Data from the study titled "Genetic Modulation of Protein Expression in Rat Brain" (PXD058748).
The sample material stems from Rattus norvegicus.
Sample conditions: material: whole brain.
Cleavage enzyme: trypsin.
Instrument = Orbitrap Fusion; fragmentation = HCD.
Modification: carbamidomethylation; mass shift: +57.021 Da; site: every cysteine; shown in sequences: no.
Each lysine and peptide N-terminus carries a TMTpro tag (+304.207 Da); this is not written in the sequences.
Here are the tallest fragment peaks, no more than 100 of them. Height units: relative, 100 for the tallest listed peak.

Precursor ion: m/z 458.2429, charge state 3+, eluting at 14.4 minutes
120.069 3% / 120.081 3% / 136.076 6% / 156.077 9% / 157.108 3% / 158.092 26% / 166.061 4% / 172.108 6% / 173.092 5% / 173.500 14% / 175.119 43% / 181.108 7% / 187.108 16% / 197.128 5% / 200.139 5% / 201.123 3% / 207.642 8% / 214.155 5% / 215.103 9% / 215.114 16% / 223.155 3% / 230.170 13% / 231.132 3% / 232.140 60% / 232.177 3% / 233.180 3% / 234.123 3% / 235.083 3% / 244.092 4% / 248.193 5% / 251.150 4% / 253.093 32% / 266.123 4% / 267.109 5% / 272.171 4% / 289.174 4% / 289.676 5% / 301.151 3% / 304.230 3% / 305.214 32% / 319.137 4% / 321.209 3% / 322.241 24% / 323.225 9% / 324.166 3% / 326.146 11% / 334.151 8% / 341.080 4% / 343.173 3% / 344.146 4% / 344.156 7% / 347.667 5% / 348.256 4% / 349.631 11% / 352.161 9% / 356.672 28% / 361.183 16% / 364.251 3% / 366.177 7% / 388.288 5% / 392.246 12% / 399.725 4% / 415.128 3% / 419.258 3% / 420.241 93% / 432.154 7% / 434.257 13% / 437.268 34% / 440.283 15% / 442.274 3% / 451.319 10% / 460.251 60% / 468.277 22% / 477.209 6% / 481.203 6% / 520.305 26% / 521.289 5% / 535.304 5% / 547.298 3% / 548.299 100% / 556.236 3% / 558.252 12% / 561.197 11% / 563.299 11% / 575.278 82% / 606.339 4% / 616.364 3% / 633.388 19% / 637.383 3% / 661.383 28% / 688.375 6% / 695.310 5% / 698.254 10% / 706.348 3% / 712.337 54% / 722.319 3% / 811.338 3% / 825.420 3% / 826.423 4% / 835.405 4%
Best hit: DQIHDVEGR
Conf.: 0.99
Elemental formula: C51[13C]7H94N16[15N]2O20
Calculated mass: 1371.7067 Da
Mass error: +0.1 ppm
Explained intensity: 66%
Backbone bonds with an ion: 8 of 8
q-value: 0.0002
Organism: Rattus norvegicus
Observed mass: 1371.707 Da
Stretches of unproven order: none
Peak identities: 157.108 y1-H2O | 158.092 y1-NH3 | 175.119 y1 | 187.108 internal-DV-CO | 215.103 internal-DV | 215.114 y2-NH3 | 223.155 internal-IH-CO | 232.140 y2 | 251.150 internal-IH | 253.093 internal-HD | 305.214 tag ion | 343.173 y3-H2O | 344.146 internal-DVE | 344.156 y3-NH3 | 347.667 y6-H2O²⁺ | 352.161 internal-HDV | 356.672 y6²⁺ | 361.183 y3 | 366.177 internal-IHD | 392.246 a1 | 399.725 b4²⁺ | 420.241 b1 | 460.251 y4 | 481.203 internal-HDVE | 520.305 a2 | 548.299 b2 | 558.252 y5-NH3 | 575.278 y5 | 633.388 a3 | 661.383 b3 | 695.310 y6-NH3 | 712.337 y6 | 825.420 y7